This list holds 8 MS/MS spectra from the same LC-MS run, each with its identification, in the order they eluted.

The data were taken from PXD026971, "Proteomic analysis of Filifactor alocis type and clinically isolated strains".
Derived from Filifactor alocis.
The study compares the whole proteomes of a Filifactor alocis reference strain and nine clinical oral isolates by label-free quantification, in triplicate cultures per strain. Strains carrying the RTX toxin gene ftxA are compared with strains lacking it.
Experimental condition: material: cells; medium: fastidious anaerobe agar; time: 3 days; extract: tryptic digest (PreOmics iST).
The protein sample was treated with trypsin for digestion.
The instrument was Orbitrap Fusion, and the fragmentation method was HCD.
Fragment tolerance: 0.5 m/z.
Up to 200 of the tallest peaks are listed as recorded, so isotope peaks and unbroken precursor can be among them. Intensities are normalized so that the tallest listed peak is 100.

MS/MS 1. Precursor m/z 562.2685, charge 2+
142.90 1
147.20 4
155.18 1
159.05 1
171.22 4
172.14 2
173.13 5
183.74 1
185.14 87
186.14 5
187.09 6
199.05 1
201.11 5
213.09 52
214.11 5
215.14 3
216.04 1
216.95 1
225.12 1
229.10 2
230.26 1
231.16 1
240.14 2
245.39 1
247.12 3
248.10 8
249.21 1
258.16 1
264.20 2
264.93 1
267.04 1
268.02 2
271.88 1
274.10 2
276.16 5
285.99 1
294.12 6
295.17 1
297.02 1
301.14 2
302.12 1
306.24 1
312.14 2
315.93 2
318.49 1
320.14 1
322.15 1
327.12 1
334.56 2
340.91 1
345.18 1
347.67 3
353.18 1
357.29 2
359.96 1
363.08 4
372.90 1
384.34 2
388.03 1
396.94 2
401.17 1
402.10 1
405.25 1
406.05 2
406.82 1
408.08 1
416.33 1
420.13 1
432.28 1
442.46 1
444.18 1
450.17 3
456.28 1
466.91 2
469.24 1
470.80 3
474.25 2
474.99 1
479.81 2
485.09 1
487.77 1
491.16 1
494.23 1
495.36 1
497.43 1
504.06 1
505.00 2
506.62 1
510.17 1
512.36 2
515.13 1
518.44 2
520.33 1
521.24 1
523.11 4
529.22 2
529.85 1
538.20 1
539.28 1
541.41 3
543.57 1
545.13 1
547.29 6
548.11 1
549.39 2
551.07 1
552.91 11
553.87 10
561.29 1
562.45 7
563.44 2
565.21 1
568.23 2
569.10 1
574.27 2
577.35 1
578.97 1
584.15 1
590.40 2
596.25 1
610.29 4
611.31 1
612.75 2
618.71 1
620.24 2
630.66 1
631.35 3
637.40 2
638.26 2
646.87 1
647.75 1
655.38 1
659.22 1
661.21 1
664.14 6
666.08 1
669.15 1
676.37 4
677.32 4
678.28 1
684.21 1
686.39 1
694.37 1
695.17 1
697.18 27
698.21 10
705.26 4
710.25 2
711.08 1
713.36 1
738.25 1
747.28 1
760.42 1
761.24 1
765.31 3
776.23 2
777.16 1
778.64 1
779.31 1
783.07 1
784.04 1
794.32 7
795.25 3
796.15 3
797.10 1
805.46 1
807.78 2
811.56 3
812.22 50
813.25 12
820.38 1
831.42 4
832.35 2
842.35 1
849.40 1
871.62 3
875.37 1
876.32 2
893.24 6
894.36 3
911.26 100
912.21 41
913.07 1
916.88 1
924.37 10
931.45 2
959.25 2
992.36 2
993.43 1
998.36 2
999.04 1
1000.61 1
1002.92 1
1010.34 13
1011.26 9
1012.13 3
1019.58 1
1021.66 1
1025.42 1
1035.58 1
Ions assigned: 248.10 [y2 +TK] | 363.08 [y3 +D] | 523.11 [y4 +C(cam)] | 610.29 [y5 +S] | 697.18 [y6 +S] | 812.22 [y7 +D] | 911.26 [y8 +V] | 1010.34 [y9 +V] | 213.09 [b2 +IV] | 794.32 [y7-H2O] | 893.24 [y8-H2O] | 294.12 [b3-H2O] | 185.14 [a2] | 552.91 [prec-H2O²⁺] | 611.31 [y5 isotope] | 698.21 [y6 isotope] | 813.25 [y7 isotope] | 912.21 [y8 isotope] | 1011.26 [y9 isotope]
Match: IVVDSSC(cam)DTK
Confidence: 99%
Runners-up: -
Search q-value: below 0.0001
Taxon: Filifactor alocis

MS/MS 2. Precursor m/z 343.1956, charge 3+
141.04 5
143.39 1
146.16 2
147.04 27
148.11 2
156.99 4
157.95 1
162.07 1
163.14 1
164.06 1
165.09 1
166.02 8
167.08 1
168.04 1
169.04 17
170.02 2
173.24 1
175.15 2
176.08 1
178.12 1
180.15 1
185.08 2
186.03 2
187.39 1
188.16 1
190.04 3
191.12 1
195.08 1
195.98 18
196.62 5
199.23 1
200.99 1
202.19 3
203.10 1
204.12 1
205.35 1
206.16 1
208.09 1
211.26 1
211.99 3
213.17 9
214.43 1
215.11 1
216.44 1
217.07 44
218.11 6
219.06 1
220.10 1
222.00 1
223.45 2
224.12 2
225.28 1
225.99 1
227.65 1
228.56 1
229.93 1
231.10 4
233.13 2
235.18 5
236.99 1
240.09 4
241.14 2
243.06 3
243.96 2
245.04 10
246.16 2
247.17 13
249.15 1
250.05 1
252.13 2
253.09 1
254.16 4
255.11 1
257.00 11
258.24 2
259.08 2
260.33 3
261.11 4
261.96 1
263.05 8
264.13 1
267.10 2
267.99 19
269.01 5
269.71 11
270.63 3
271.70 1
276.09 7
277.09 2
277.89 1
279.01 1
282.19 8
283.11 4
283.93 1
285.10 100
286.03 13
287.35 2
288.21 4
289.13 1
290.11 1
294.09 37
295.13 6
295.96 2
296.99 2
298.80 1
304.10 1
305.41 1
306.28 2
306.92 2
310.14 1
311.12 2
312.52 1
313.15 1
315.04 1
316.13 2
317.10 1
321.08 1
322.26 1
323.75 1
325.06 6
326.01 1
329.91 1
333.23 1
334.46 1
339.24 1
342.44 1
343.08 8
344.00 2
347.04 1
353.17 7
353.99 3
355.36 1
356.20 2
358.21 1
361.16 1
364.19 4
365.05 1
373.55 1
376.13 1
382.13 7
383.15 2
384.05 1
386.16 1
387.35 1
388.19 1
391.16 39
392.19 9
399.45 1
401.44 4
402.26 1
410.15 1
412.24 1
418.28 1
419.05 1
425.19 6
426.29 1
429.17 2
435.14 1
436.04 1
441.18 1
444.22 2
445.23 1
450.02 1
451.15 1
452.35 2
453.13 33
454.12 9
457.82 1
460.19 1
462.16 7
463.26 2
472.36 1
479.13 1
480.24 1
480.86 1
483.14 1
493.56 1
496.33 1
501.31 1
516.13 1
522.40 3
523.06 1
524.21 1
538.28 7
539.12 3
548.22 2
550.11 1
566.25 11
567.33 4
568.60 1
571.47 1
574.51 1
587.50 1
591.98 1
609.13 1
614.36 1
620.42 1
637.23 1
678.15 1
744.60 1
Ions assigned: 147.04 [y1 +K] | 294.09 [y2 +F] | 391.16 [y3 +P] | 195.98 [y3²⁺] | 462.16 [y4 +A] | 285.10 [b2 +FH] | 382.13 [b3 +P] | 453.13 [b4 +A] | 566.25 [b5 +L] | 276.09 [y2-H2O] | 267.99 [b2-NH3] | 257.00 [a2] | 383.15 [b3 isotope] | 392.19 [y3 isotope] | 454.12 [b4 isotope] | 463.26 [y4 isotope] | 567.33 [b5 isotope]
Match: FHPALAPFK
Confidence: 99%
Runners-up: -
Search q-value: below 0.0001
Taxon: Filifactor alocis

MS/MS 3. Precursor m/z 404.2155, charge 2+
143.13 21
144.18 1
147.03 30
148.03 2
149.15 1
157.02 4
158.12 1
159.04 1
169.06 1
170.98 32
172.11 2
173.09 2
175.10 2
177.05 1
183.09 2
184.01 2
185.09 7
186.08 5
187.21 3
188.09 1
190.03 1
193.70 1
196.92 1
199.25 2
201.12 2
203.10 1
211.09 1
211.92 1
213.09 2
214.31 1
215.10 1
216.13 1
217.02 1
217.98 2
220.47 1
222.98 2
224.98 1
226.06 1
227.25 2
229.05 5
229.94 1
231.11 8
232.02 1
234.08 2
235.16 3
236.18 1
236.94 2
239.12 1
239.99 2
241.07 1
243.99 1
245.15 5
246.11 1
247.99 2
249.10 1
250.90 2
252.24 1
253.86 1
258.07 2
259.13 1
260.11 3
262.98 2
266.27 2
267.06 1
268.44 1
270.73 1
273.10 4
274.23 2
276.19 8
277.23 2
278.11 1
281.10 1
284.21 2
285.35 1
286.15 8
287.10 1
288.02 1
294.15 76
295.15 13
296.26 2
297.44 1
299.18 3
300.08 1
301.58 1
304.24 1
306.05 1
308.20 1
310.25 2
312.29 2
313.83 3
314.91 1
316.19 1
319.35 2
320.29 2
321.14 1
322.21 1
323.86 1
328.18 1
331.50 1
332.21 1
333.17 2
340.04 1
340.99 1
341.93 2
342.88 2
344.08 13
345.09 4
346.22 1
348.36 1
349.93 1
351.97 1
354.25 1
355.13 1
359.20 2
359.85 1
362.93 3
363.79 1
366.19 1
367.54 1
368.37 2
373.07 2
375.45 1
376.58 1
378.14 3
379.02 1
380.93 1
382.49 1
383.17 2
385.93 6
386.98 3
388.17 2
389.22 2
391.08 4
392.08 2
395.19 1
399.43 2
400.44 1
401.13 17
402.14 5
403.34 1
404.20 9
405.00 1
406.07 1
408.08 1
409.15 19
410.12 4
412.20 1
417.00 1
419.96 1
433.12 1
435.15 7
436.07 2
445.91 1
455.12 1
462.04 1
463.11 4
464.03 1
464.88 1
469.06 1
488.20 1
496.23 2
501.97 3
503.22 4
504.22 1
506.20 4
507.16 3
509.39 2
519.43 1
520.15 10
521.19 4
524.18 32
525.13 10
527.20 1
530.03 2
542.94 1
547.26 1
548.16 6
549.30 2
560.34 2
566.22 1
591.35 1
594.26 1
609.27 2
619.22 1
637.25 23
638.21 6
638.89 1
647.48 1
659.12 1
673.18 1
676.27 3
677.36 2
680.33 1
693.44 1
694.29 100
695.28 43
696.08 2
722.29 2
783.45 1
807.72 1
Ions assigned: 147.03 [y1 +K] | 294.15 [y2 +F] | 409.15 [y3 +D] | 524.18 [y4 +D] | 637.25 [y5 +I] | 694.29 [y6 +G] | 170.98 [b2 +LG] | 506.20 [y4-H2O] | 676.27 [y6-H2O] | 143.13 [a2] | 410.12 [y3 isotope] | 525.13 [y4 isotope] | 638.21 [y5 isotope] | 677.36 [y6-H2O isotope] | 695.28 [y6 isotope]
Match: LGIDDFK
Confidence: 99%
Runners-up: -
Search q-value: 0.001
Taxon: Filifactor alocis

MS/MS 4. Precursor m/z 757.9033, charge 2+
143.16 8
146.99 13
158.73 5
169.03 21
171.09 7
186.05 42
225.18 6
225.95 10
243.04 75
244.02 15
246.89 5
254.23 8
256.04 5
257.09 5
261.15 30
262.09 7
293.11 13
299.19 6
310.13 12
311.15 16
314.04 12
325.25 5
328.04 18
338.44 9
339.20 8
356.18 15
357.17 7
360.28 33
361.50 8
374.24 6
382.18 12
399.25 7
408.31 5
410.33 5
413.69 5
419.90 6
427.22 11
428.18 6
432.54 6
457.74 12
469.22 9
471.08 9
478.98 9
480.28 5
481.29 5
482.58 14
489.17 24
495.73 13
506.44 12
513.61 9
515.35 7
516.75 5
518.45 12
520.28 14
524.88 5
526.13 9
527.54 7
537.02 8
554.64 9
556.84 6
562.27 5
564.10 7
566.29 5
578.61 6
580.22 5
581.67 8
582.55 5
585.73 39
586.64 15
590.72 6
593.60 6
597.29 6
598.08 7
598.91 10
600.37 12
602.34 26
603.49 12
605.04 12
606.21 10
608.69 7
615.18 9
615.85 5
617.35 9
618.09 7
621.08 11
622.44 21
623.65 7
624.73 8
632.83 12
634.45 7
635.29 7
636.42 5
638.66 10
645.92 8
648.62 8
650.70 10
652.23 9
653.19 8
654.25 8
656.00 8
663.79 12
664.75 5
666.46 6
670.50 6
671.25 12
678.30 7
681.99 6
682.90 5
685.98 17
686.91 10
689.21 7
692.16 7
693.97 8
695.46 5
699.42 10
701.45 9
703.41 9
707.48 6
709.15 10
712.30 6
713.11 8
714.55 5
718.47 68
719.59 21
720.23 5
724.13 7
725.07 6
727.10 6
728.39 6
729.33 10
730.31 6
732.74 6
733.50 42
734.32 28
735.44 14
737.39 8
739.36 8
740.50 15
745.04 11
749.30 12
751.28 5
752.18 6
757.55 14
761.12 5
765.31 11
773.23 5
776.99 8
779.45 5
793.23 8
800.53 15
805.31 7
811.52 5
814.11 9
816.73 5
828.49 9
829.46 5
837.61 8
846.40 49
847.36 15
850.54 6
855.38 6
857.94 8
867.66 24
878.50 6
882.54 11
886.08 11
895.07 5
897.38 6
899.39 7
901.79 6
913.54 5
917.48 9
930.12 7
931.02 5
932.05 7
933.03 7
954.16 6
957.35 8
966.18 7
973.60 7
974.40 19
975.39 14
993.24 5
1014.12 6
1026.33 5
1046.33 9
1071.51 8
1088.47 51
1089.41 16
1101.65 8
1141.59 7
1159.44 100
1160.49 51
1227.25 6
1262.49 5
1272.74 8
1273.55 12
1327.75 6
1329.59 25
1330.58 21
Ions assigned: 146.99 [y1 +K] | 261.15 [y2 +N] | 360.28 [y3 +V] | 489.17 [y4 +E] | 602.34 [y5 +L] | 733.50 [y6 +M] | 846.40 [y7 +L] | 974.40 [y8 +Q] | 1088.47 [y9 +N] | 1159.44 [y10 +A] | 1329.59 [y12 +GI] | 729.33 [y13²⁺ +Q] | 186.05 [b2 +GQ] | 243.04 [b3 +G] | 356.18 [b4 +I] | 427.22 [b5 +A] | 1026.33 [b10] | 1071.51 [y9-NH3] | 1141.59 [y10-H2O] | 169.03 [b2-NH3] | 225.95 [b3-NH3] | 652.23 [b7-NH3] | 765.31 [b8-NH3] | 328.04 [a4] | 399.25 [a5] | 603.49 [y5 isotope] | 847.36 [y7 isotope] | 975.39 [y8 isotope] | 1089.41 [y9 isotope] | 1160.49 [y10 isotope] | 1330.58 [y12 isotope]
Match: GQGIANQLMLEVNK
Confidence: 99%
Runners-up: -
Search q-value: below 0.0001
Taxon: Filifactor alocis

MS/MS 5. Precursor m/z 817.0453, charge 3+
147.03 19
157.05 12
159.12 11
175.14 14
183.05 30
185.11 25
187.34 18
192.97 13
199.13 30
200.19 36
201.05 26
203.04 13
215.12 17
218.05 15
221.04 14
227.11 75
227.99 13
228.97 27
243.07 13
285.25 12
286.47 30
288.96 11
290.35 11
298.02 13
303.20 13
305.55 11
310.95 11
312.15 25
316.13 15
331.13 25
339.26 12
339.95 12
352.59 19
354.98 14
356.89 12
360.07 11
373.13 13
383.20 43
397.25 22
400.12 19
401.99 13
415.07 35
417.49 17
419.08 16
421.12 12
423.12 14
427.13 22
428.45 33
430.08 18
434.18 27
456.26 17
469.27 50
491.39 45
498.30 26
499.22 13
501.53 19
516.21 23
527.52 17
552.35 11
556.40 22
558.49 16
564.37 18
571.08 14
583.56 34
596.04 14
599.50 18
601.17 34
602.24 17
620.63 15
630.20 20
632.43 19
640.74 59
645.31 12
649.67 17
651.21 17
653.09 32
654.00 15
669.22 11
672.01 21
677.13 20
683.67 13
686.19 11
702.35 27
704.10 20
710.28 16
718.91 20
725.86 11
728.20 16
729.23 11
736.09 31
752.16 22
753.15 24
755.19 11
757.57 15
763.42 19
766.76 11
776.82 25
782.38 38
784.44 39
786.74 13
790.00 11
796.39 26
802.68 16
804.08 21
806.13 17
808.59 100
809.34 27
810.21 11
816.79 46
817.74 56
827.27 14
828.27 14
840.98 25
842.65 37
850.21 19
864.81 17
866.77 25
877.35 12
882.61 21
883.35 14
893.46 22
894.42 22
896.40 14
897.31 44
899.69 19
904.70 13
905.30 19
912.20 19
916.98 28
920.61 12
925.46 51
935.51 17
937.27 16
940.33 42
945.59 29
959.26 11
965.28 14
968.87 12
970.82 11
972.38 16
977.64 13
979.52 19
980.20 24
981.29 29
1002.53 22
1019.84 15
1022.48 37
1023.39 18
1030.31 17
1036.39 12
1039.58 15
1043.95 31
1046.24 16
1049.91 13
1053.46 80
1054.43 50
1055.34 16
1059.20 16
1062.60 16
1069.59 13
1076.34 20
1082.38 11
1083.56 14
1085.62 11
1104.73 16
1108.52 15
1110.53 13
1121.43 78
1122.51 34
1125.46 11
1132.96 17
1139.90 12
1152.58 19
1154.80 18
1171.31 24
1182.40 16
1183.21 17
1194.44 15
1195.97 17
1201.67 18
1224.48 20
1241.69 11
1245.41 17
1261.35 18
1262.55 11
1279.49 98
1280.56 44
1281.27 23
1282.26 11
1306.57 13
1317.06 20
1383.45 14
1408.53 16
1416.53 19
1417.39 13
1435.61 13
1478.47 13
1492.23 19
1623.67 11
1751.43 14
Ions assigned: 175.14 [y1 +R] | 303.20 [y2 +Q] | 434.18 [y3 +M] | 782.38 [y6 +NSF] | 897.31 [y7 +D] | 1053.46 [y9 +GV] | 1182.40 [y10 +E] | 1279.49 [y11 +P] | 640.74 [y11²⁺] | 228.97 [b2 +VE] | 415.07 [b4 +EG] | 601.17 [b6 +VS] | 827.27 [b8 +PE] | 940.33 [b9 +I] | 776.82 [b15²⁺] | 157.05 [y1-H2O] | 651.21 [y5-NH3] | 1036.39 [y9-NH3] | 602.24 [b6 isotope] | 1054.43 [y9 isotope] | 1280.56 [y11 isotope]
Match: VEEGVSPEIETPEGVDNSFMQR
Confidence: 90%
Runners-up: -
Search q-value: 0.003
Taxon: Filifactor alocis

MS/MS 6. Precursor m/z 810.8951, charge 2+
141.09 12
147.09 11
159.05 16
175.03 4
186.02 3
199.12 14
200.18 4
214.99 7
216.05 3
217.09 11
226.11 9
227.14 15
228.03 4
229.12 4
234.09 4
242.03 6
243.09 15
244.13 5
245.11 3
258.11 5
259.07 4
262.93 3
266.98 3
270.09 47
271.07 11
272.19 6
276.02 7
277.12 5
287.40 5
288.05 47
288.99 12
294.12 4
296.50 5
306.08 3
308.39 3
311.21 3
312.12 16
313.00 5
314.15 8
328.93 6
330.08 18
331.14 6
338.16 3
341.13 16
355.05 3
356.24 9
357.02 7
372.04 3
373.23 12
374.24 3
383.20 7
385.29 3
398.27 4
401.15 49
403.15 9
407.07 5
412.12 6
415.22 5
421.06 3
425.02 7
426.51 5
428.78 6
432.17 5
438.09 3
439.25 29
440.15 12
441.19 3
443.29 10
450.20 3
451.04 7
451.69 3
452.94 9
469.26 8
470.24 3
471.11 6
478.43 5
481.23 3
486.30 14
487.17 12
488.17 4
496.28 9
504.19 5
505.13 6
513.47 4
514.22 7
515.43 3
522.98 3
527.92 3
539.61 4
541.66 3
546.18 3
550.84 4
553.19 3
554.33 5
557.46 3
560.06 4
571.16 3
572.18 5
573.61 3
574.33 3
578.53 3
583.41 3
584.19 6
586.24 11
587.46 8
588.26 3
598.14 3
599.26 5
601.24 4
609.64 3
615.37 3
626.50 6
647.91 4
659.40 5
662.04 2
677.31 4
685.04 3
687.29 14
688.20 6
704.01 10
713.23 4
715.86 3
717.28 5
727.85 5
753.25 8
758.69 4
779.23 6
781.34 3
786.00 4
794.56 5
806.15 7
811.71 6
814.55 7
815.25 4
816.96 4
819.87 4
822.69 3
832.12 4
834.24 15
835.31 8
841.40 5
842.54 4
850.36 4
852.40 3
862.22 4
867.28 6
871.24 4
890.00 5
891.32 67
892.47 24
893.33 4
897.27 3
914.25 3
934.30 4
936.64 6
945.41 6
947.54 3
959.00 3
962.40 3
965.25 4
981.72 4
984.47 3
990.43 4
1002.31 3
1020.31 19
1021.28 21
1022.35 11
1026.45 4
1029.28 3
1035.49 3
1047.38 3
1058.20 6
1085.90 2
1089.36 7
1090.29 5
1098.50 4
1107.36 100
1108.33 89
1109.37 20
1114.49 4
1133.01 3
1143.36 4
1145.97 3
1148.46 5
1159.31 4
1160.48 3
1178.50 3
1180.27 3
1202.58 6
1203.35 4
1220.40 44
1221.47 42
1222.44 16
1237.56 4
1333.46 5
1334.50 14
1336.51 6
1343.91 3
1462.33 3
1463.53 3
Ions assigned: 147.09 [y1 +K] | 276.02 [y2 +E] | 439.25 [y3 +Y] | 586.24 [y4 +F] | 687.29 [y5 +T] | 834.24 [y6 +F] | 891.32 [y7 +G] | 1020.31 [y8 +E] | 1107.36 [y9 +S] | 1220.40 [y10 +L] | 159.05 [b2 +AS] | 288.05 [b3 +E] | 401.15 [b4 +L] | 514.22 [b5 +L] | 601.24 [b6 +S] | 934.30 [b9 +EGF] | 1035.49 [b10 +T] | 141.09 [b2-H2O] | 270.09 [b3-H2O] | 383.20 [b4-H2O] | 496.28 [b5-H2O] | 373.23 [a4] | 486.30 [a5] | 440.15 [y3 isotope] | 688.20 [y5 isotope] | 835.31 [y6 isotope] | 892.47 [y7 isotope] | 1108.33 [y9 isotope] | 1221.47 [y10 isotope]
Match: ASELLSEGFTFYEK
Confidence: 99%
Runners-up: -
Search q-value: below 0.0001
Taxon: Filifactor alocis

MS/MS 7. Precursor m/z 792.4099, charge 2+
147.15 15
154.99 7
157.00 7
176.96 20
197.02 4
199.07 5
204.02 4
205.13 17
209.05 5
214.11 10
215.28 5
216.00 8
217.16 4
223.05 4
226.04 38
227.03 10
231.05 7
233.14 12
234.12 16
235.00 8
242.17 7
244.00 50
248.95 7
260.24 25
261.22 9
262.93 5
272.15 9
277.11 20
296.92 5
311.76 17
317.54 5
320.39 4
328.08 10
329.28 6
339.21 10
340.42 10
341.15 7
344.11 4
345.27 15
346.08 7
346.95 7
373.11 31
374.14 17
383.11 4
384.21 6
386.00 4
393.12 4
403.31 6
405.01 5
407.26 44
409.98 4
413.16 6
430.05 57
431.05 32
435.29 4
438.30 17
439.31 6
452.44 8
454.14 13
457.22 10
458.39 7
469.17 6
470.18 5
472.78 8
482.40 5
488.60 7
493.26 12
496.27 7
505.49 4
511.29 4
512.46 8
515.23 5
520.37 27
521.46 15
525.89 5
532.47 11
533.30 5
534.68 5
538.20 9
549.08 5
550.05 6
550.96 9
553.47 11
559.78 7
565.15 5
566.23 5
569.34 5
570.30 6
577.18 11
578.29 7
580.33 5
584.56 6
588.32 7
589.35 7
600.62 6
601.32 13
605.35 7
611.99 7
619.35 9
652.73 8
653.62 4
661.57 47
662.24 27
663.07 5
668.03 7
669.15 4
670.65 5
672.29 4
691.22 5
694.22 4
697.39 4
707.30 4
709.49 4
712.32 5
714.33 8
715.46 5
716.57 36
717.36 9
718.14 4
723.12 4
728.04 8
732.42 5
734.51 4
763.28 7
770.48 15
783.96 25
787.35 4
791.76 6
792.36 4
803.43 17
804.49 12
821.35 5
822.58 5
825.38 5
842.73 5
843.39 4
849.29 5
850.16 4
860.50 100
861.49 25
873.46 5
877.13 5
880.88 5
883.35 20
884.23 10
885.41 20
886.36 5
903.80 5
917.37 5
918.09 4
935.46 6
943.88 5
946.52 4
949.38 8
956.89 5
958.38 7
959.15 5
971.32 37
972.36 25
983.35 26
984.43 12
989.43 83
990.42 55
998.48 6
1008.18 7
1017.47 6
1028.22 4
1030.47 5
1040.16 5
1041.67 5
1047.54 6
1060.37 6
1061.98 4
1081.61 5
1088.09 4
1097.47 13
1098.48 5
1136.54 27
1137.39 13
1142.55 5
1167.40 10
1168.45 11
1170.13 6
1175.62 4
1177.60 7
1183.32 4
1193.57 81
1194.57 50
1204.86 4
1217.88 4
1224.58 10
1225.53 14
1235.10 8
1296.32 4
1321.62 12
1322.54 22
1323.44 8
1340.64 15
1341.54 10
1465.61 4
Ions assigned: 147.15 [y1 +K] | 260.24 [y2 +L] | 407.26 [y3 +F] | 520.37 [y4 +I] | 619.35 [y5 +V] | 716.57 [y6 +P] | 803.43 [y7 +S] | 860.50 [y8 +G] | 989.43 [y9 +E] | 1136.54 [y10 +F] | 1193.57 [y11 +G] | 1340.64 [y12 +F] | 244.00 [b2 +EN] | 1177.60 [b11] | 601.32 [y5-H2O] | 1175.62 [y11-H2O] | 226.04 [b2-H2O] | 373.11 [b3-H2O] | 430.05 [b4-H2O] | 577.18 [b5-H2O] | 707.30 [b6-NH3] | 763.28 [b7-H2O] | 216.00 [a2] | 861.49 [y8 isotope] | 990.42 [y9 isotope] | 1137.39 [y10 isotope] | 1194.57 [y11 isotope] | 1341.54 [y12 isotope]
Match: ENFGFEGSPVIFLK
Confidence: 99%
Runners-up: -
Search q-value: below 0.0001
Taxon: Filifactor alocis

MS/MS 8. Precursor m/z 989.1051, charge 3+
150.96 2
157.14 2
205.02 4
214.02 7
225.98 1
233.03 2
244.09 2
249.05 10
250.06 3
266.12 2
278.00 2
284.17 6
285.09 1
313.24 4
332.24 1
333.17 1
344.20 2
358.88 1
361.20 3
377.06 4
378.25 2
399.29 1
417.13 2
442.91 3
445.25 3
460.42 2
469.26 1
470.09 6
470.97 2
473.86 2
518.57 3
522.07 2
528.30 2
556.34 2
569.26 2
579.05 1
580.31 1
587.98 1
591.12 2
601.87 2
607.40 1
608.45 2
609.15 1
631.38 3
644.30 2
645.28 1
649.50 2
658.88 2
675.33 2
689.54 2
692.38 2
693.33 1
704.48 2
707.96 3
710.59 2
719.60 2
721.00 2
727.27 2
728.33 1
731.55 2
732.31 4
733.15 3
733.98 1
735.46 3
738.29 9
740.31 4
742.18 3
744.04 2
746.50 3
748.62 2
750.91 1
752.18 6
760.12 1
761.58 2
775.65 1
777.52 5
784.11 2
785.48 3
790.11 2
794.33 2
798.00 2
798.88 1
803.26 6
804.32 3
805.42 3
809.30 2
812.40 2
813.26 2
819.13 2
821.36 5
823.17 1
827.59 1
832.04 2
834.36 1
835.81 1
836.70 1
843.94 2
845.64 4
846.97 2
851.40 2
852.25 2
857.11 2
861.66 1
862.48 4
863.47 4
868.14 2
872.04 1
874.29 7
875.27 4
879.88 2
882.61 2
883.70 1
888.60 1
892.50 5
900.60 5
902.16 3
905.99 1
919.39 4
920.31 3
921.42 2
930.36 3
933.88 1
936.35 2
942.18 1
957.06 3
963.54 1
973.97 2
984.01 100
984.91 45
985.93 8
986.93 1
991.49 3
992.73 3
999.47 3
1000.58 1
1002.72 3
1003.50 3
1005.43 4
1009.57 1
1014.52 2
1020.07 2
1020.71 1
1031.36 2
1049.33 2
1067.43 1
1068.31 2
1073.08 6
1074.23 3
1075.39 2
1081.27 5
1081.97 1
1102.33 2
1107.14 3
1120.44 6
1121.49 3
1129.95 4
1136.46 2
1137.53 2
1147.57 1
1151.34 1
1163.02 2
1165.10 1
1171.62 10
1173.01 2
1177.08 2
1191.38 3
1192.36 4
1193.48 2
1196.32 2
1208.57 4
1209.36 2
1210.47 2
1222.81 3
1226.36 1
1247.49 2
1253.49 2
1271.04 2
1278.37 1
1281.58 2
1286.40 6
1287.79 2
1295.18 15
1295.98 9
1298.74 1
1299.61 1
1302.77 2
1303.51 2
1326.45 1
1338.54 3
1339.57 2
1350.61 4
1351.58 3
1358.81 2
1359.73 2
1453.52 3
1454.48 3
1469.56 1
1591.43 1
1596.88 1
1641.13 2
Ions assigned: 284.17 [y2 +HK] | 470.09 [y4 +AD] | 569.26 [y5 +V] | 732.31 [y6 +Y] | 874.29 [y8 +AA] | 1005.43 [y9 +M] | 1120.44 [y10 +D] | 1191.38 [y11 +A] | 1338.54 [y12 +F] | 1453.52 [y13 +D] | 991.49 [y18²⁺] | 1295.18 [y23²⁺] | 249.05 [b2 +TM(ox)] | 377.06 [b3 +Q] | 821.36 [b7] | 1210.47 [b10-NH3] | 470.97 [y4 isotope] | 875.27 [y8 isotope] | 1121.49 [y10 isotope] | 1339.57 [y12 isotope] | 1454.48 [y13 isotope]
Match: TM(ox)QPYAIYNEDGLDFADMAAYVADHK
Confidence: 99%
Runners-up: -
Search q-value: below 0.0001
Taxon: Filifactor alocis